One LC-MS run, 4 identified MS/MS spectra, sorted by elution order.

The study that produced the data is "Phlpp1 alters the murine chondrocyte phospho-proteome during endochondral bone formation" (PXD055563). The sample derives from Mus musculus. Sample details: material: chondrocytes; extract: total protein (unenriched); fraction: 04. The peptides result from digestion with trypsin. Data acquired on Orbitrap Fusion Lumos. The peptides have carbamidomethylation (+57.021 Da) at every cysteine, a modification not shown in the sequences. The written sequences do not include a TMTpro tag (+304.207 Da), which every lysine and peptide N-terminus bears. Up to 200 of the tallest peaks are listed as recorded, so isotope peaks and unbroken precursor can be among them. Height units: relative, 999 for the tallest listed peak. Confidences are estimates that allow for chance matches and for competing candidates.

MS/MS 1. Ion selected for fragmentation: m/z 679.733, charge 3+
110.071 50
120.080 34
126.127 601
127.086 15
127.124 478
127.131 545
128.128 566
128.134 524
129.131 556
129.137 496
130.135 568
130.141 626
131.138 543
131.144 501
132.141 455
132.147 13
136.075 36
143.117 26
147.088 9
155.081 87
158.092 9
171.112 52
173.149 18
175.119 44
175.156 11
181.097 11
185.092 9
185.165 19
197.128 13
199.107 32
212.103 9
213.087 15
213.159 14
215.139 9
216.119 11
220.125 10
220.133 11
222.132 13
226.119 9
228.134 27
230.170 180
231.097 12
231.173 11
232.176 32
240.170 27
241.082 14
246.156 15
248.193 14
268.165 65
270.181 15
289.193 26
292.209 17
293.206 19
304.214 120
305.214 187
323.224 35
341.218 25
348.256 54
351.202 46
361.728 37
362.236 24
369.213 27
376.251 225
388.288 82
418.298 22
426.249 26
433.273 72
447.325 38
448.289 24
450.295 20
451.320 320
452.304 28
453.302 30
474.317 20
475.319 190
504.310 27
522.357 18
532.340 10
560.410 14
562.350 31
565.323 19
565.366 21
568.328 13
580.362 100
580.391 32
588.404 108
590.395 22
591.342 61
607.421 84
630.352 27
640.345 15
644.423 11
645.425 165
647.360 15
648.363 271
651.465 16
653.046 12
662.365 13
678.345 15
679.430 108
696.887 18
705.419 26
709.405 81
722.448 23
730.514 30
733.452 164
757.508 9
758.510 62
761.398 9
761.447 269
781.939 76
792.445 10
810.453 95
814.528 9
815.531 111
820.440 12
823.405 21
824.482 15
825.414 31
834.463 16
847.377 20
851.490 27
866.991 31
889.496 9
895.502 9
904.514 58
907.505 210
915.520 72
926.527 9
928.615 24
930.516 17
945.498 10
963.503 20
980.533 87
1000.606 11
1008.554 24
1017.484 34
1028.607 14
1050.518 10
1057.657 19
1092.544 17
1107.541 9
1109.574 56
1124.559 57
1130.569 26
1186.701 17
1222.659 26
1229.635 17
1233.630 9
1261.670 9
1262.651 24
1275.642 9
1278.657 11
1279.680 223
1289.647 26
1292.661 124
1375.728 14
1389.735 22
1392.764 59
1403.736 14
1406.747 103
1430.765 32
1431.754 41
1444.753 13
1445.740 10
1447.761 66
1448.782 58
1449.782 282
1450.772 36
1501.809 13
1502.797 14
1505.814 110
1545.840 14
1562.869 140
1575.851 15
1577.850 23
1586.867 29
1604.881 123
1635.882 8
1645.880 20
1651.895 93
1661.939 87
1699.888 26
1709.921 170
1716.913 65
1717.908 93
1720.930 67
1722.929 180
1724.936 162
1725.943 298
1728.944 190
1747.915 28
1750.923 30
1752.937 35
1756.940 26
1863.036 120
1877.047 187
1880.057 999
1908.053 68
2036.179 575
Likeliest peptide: AVIGIGIEEEDRK (very high, 99%)
Observed mass: 2036.177 Da
Labelled peaks: 451.320 -> y1; 607.421 -> y2; 304.214 -> y2++; 722.448 -> y3; 361.728 -> y3++; 851.490 -> y4; 426.249 -> y4++; 980.533 -> y5; 1109.574 -> y6; 1222.659 -> y7; 1279.680 -> y8; 640.345 -> y8++; 1392.764 -> y9; 696.887 -> y9++; 1449.782 -> y10; 1562.869 -> y11; 781.939 -> y11++; 1661.939 -> y12; 376.251 -> b1; 475.319 -> b2; 588.404 -> b3; 645.425 -> b4; 758.510 -> b5; 815.531 -> b6; 928.615 -> b7; 1057.657 -> b8; 1186.701 -> b9; 1430.765 -> b11; 1586.867 -> b12; 590.395 -> y2-NH3; 705.419 -> y3-NH3; 834.463 -> y4-NH3; 963.503 -> y5-NH3; 1092.544 -> y6-NH3; 1261.670 -> y8-H2O; 1262.651 -> y8-NH3; 1375.728 -> y9-NH3; 1545.840 -> y11-NH3; 348.256 -> a1; 447.325 -> a2; 560.410 -> a3; 730.514 -> a5; 228.134 -> GIG internal; 270.181 -> VIG internal; 341.218 -> IGIG internal; 305.214 -> intact tag; 126.127 -> tag reporter; 127.124 -> tag reporter; 127.131 -> tag reporter; 128.128 -> tag reporter; 128.134 -> tag reporter; 129.131 -> tag reporter; 129.137 -> tag reporter; 130.135 -> tag reporter; 130.141 -> tag reporter; 131.138 -> tag reporter; 131.144 -> tag reporter; 132.141 -> tag reporter; 132.147 -> tag reporter
Probable co-eluting peptide: QASGIPGLTPTEEK, charge 3, m/z 679.39; its peaks: 504.310 -> b2; 580.362 -> y2; 591.342 -> b3; 648.363 -> b4; 709.405 -> y3; 761.447 -> b5; 810.453 -> y4; 907.505 -> y5; 915.520 -> b7; 1008.554 -> y6; 1028.607 -> b8

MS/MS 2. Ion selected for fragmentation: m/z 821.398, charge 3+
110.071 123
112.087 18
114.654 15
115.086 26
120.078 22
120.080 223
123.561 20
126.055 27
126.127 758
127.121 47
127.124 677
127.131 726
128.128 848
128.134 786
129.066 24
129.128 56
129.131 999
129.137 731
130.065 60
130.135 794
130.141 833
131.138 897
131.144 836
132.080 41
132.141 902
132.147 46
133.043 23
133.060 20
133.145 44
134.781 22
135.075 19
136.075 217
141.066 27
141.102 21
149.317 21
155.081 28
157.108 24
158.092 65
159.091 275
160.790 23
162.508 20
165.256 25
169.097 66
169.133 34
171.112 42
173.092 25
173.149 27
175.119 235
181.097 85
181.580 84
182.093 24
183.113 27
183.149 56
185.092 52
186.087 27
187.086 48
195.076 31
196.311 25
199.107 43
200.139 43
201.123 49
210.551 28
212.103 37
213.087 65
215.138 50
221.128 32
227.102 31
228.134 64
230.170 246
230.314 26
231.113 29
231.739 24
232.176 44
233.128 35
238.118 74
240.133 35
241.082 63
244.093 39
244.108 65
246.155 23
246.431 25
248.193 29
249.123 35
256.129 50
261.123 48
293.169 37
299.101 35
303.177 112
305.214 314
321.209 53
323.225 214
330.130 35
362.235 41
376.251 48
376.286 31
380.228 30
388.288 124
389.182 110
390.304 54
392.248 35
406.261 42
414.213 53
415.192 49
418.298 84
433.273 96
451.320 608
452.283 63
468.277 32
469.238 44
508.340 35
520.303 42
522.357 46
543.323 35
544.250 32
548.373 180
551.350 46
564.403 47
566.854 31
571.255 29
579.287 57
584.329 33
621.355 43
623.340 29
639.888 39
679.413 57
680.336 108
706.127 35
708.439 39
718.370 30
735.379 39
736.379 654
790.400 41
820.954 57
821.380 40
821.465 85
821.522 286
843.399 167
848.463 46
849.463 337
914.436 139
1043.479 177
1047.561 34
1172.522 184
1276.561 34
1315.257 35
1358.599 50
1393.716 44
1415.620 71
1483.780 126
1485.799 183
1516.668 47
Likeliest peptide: QSTDLPTGWEEAYTFEGAR (very high, 99%)
Observed mass: 2461.172 Da
Labelled peaks: 175.119 -> y1; 246.155 -> y2; 303.177 -> y3; 579.287 -> y5; 680.336 -> y6; 843.399 -> y7; 914.436 -> y8; 1043.479 -> y9; 1172.522 -> y10; 1358.599 -> y11; 1415.620 -> y12; 1516.668 -> y13; 433.273 -> b1; 520.303 -> b2; 621.355 -> b3; 736.379 -> b4; 849.463 -> b5; 1047.561 -> b7; 157.108 -> y1-H2O; 158.092 -> y1-NH3; 414.213 -> y4-H2O; 415.192 -> y4-NH3; 718.370 -> b4-H2O; 821.465 -> a5; 129.066 -> GA internal; 171.112 -> PT-CO internal; 181.097 -> PT-H2O internal; 199.107 -> PT internal; 221.128 -> TF-CO internal; 231.113 -> TF-H2O internal; 238.118 -> PTG-H2O internal; 244.108 -> GW internal; 249.123 -> TF internal; 256.129 -> PTG internal; 330.130 -> EEA internal; 571.255 -> PTGWE internal; 112.087 -> imm R-NH3; 120.080 -> imm F; 136.075 -> imm Y; 159.091 -> imm W; 305.214 -> intact tag; 126.127 -> tag reporter; 127.121 -> tag reporter; 127.124 -> tag reporter; 127.131 -> tag reporter; 128.128 -> tag reporter; 128.134 -> tag reporter; 129.128 -> tag reporter; 129.131 -> tag reporter; 129.137 -> tag reporter; 130.135 -> tag reporter; 130.141 -> tag reporter; 131.138 -> tag reporter; 131.144 -> tag reporter; 132.141 -> tag reporter; 132.147 -> tag reporter; 133.145 -> tag reporter

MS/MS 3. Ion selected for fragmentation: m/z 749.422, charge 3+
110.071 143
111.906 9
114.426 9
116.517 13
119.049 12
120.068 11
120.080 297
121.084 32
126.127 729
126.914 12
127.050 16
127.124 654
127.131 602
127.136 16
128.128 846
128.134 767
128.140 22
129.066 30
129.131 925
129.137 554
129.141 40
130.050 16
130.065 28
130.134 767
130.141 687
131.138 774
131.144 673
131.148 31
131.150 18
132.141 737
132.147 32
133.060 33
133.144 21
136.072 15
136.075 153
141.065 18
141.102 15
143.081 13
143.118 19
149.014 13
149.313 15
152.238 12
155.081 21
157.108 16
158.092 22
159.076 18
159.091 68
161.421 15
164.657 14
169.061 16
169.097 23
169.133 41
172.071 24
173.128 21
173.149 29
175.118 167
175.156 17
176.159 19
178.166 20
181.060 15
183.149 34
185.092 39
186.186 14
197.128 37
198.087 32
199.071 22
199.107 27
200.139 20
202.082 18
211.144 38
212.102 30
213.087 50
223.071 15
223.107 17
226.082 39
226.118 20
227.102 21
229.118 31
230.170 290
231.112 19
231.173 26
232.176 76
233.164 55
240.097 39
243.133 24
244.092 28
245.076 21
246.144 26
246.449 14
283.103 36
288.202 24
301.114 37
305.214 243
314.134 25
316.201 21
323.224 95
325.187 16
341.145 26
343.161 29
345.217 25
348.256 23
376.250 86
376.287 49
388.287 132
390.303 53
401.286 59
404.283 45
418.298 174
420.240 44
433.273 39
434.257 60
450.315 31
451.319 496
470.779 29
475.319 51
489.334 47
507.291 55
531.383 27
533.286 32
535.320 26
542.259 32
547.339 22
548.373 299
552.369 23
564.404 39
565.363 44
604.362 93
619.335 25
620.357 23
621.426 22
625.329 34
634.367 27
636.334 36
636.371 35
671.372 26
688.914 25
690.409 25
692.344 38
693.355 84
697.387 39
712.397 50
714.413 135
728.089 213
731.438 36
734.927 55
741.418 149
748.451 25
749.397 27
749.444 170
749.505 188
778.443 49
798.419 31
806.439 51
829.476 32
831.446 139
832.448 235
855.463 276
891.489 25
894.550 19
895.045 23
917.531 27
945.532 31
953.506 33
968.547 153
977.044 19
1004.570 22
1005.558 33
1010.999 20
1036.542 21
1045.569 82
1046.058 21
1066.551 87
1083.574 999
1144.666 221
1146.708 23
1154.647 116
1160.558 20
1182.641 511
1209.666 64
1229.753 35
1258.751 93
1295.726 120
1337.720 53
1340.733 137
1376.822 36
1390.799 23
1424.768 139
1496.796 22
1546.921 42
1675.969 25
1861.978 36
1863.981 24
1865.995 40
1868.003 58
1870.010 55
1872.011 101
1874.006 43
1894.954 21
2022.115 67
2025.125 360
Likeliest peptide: AMEGIFM[+15.9949]KPSELLR (high, 90%)
Observed mass: 2245.244 Da
Labelled peaks: 175.118 -> y1; 288.202 -> y2; 401.286 -> y3; 714.413 -> y6; 1146.708 -> y7; 376.250 -> b1; 507.291 -> b2; 636.334 -> b3; 693.355 -> b4; 806.439 -> b5; 953.506 -> b6; 157.108 -> y1-H2O; 158.092 -> y1-NH3; 697.387 -> y6-NH3; 1229.753 -> y8-CH4SO; 1376.822 -> y9-CH4SO; 712.397 -> y9-NH3++; 1546.921 -> y11-CH4SO; 1675.969 -> y12-CH4SO; 1036.542 -> b7-CH4SO; 348.256 -> a1; 778.443 -> a5; 728.089 -> parent-CH4SO+++; 120.080 -> imm F; 305.214 -> intact tag; 126.127 -> tag reporter; 127.124 -> tag reporter; 127.131 -> tag reporter; 127.136 -> tag reporter; 128.128 -> tag reporter; 128.134 -> tag reporter; 128.140 -> tag reporter; 129.131 -> tag reporter; 129.137 -> tag reporter; 129.141 -> tag reporter; 130.134 -> tag reporter; 130.141 -> tag reporter; 131.138 -> tag reporter; 131.144 -> tag reporter; 131.148 -> tag reporter; 131.150 -> tag reporter; 132.141 -> tag reporter; 132.147 -> tag reporter; 133.144 -> tag reporter; 121.084 -> imm F iso1

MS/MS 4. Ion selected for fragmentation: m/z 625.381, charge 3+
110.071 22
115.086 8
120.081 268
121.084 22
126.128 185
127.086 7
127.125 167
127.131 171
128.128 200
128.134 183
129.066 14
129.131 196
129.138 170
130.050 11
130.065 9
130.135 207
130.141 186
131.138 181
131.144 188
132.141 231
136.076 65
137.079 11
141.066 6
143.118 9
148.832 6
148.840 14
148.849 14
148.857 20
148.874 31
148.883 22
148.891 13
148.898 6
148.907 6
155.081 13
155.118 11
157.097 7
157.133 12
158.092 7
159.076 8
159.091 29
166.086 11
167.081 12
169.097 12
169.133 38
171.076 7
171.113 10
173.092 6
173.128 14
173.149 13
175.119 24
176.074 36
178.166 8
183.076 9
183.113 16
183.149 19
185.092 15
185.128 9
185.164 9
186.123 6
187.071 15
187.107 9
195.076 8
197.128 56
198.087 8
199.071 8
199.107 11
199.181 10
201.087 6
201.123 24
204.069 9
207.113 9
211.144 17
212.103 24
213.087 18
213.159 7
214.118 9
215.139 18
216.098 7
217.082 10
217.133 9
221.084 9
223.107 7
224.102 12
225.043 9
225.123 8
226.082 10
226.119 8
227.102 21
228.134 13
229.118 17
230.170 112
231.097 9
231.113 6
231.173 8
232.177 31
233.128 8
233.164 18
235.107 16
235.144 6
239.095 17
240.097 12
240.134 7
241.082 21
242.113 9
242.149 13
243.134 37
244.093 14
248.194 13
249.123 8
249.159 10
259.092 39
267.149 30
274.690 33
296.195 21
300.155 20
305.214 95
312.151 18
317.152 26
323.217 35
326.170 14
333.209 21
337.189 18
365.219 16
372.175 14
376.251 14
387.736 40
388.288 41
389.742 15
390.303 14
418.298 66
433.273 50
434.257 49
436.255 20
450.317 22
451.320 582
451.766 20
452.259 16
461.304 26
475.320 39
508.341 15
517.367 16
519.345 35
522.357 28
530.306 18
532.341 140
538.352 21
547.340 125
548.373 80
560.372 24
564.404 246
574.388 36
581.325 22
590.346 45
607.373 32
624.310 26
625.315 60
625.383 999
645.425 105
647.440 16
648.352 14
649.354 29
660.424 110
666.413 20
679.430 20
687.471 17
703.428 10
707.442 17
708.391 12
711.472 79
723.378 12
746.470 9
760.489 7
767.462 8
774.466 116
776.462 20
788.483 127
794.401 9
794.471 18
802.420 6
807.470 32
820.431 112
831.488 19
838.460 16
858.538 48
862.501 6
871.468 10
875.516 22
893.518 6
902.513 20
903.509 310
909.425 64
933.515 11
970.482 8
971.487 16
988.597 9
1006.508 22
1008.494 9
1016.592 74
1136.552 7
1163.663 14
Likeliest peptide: QVLEEIFFLK (very high, 99%)
Observed mass: 1873.121 Da
Labelled peaks: 451.320 -> y1; 564.404 -> y2; 711.472 -> y3; 858.538 -> y4; 433.273 -> b1; 532.341 -> b2; 645.425 -> b3; 774.466 -> b4; 903.509 -> b5; 1016.592 -> b6; 1163.663 -> b7; 746.470 -> a4; 875.516 -> a5; 988.597 -> a6; 625.383 -> parent+++; 185.164 -> VL-CO internal; 213.159 -> VL internal; 215.139 -> LE-CO internal; 225.123 -> LE-H2O internal; 231.097 -> EE-CO internal; 241.082 -> EE-H2O internal; 243.134 -> LE internal; 259.092 -> EE internal; 372.175 -> LEE internal; 120.081 -> imm F; 305.214 -> intact tag; 126.128 -> tag reporter; 127.125 -> tag reporter; 127.131 -> tag reporter; 128.128 -> tag reporter; 128.134 -> tag reporter; 129.131 -> tag reporter; 129.138 -> tag reporter; 130.135 -> tag reporter; 130.141 -> tag reporter; 131.138 -> tag reporter; 131.144 -> tag reporter; 132.141 -> tag reporter; 121.084 -> imm F iso1